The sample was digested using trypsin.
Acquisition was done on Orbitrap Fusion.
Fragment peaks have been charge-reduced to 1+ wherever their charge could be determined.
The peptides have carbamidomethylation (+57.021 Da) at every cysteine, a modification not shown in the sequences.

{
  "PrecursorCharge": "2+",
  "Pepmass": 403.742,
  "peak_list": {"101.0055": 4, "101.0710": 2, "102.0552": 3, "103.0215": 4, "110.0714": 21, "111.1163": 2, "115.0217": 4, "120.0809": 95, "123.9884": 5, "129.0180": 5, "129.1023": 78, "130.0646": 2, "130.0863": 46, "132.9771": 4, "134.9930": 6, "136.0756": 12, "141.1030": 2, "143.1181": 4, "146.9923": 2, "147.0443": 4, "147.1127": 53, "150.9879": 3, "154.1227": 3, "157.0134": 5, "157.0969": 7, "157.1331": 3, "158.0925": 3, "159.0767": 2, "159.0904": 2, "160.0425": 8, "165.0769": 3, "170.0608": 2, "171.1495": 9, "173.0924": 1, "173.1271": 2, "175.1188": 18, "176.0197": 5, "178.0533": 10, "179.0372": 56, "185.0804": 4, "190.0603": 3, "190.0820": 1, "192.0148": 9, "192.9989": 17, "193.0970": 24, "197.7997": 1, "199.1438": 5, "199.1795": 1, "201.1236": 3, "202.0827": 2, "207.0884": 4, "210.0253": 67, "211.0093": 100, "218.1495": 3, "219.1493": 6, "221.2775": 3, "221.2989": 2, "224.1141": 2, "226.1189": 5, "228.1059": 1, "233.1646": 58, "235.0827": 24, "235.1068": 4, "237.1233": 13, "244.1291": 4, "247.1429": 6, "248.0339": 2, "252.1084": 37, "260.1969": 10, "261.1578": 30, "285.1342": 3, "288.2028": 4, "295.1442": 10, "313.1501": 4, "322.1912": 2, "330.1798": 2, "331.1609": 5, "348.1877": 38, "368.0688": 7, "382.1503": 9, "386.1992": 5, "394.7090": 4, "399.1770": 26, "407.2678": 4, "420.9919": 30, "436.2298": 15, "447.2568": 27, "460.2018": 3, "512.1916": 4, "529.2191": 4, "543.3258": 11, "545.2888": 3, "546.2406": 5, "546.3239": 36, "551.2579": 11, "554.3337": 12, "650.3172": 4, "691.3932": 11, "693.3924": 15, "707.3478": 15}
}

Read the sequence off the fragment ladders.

The precursor is at m/z 403.742, its charge is 2+, and its neutral mass is 805.469 Da.

y series, C-terminal end first, starting from the mass of water plus a proton (19.018):
y1 147.1127: +128.0949 = K
y3 348.1877: +201.0750 = a gap that could be N + S
y4 447.2568: +99.0691 = V
y6 693.3924: +246.1356 = a gap that could be F + V
Delta mass, final y ion to intact peptide (MH+): 113.08 = L/I

b fragments, read from the N-terminus, starting with one proton (1.007):
b2 261.1578: +260.1505 = a gap that could be F + L/I
b ion 546.3239: +285.1661 = a gap that could be V + W
Going from the last b ion to the whole peptide (MH+ minus water): 242.14 = a gap that could be E + L/I, or K + N

b 261.1578 plus y 693.3924 differs from the neutral mass plus two protons by 147.07 = F
b 261.1578 plus y 447.2568 differs from the neutral mass plus two protons by 99.07 = V
b 546.3239 plus y 348.1877 differs from the neutral mass plus two protons by 87.03 = S
b 546.3239 plus y 147.1127 differs from the neutral mass plus two protons by 114.05 = N

LFVVSNK, calculated mass 805.470 Da, is the peptide that was matched. Note that the steps do not separate L from I.

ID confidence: secure, 99%
Assignments: 147.1127 y1 | 348.1877 y3 | 447.2568 y4 | 693.3924 y6 | 261.1578 b2 | 546.3239 b5 | 129.1023 y1-H2O | 130.0863 y1-NH3 | 244.1291 y2-NH3 | 330.1798 y3-H2O | 331.1609 y3-NH3 | 233.1646 a2 | 120.0809 Imm-F